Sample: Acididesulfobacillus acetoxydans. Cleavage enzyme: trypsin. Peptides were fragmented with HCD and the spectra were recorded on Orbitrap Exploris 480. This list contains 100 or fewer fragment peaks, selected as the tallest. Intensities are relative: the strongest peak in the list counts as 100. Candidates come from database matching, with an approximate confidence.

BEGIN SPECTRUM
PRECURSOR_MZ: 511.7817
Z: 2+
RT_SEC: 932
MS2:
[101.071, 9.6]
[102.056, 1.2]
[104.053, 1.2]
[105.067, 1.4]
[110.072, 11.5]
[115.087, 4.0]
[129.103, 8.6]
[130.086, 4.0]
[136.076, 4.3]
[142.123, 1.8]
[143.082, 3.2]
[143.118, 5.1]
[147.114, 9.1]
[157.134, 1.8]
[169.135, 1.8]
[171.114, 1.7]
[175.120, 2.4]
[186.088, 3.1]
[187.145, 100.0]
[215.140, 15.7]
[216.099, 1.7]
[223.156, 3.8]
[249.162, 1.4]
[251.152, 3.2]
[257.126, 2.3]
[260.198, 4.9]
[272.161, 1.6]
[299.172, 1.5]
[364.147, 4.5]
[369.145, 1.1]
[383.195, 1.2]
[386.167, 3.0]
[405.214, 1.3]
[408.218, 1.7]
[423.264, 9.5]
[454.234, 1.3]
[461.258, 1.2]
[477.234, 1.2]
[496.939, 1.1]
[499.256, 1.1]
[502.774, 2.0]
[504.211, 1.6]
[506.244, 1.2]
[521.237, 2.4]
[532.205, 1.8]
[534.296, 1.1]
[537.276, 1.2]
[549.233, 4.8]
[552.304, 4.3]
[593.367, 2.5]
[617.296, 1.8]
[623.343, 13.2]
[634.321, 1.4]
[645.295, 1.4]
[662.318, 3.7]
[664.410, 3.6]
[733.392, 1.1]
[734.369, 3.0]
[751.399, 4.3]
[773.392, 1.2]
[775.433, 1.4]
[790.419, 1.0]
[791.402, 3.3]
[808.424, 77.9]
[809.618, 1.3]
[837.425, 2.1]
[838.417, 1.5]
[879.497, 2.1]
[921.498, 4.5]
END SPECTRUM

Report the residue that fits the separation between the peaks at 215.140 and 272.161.
That is a gap of 57.021, so it matches glycine (G) (residue mass 57.021).

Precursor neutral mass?
M = (m/z − 1.00728) × 2 = 1021.549 Da.

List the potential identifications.
TLGQAEYLK, 99%

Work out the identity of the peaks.
- imm. Q, 101.071
- imm. E, 102.056
- y1-H2O, 129.103
- y1-NH3, 130.086
- imm. Y, 136.076
- int(LG-CO), 143.118
- y1, 147.114
- int(LG), 171.114
- int(GQ), 186.088
- a2, 187.145
- b2, 215.140
- int(GQA), 257.126
- y2, 260.198
- b3, 272.161
- int(LGQ), 299.172
- b4-NH3, 383.195
- int(GQAE), 386.167
- y3, 423.264
- b5-NH3, 454.234
- y8++, 461.258
- int(AEYL), 477.234
- precursor-H2O++, 502.774
- y4-H2O, 534.296
- y4, 552.304
- y5, 623.343
- y6-H2O, 733.392
- y6-NH3, 734.369
- y6, 751.399
- y7-H2O, 790.419
- y7-NH3, 791.402
- y7, 808.424